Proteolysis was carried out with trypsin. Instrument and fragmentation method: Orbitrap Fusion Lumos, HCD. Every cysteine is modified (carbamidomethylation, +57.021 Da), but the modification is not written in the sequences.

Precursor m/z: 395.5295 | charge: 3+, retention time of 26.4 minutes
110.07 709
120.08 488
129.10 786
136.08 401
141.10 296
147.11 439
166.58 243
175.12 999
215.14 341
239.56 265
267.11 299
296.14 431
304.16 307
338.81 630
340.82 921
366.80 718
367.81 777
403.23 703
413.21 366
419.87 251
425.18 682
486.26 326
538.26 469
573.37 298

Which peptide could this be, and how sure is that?
SAHELPM(ox)VER (0.99)

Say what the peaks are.
175.12,y1
110.07,immonium H
403.23,y3
425.18,b4
538.26,b5
296.14,b3
486.26,y4-CH4SO
304.16,y2

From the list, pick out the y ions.
y1, y2 and y3.

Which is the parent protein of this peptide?
Nuclear factor of activated T-cells, cytoplasmic 2 (NFATC2, Q13469), residues 573 to 582.